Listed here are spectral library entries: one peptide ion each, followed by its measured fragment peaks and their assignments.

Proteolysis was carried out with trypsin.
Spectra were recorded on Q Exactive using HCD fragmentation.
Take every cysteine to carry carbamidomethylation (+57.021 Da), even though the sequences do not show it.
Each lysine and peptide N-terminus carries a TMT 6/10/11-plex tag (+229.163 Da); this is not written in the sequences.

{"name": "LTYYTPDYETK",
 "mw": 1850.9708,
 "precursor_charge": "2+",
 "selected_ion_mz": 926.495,
 "msms": {"136.076": [11, "imm(Y)"],"173.149": 4,"175.156": 3,"176.160": 6,"185.092": [1, "int(PD-CO)"],"186.153": 5,"188.159": 10,"210.025": 2,"213.087": [9, "int(PD)"],"229.167": 4,"229.186": 1,"230.170": [100, "intact tag"],"237.123": [7, "int(TY-CO)"],"265.118": [7, "int(TY)"],"279.134": 6,"314.134": [1, "int(TPD)"],"315.259": [27, "a1"],"342.251": 1,"343.254": [35, "b1"],"376.149": [3, "int(PDY)"],"376.275": [16, "y1"],"400.275": 9,"400.311": 3,"416.306": [8, "a2"],"426.290": [6, "b2-H2O"],"433.296": 2,"444.302": [28, "b2"],"459.313": [1, "y2-H2O"],"476.320": 1,"477.323": [20, "y2"],"505.193": [3, "int(PDYE)"],"535.343": 1,"556.366": 3,"561.358": 3,"563.340": 3,"579.370": [12, "a3"],"588.354": [2, "y3-H2O"],"589.355": [6, "b3-H2O"],"606.363": [4, "y3"],"607.365": [21, "b3"],"719.428": 2,"742.433": 10,"751.418": [1, "y4-H2O"],"769.429": [18, "y4"],"820.474": 1,"824.381": 2,"827.449": 3,"843.480": [4, "a5"],"871.476": [7, "b5"],"884.455": [3, "y5"],"963.499": [1, "y6-H2O"],"981.509": [15, "y6"],"1038.530": 2,"1082.557": [3, "y7"],"1083.559": [4, "b7"],"1245.621": [1, "y8"],"1408.685": [1, "y9"],"1509.738": [1, "y10"]}}
Assignment confidence: 99%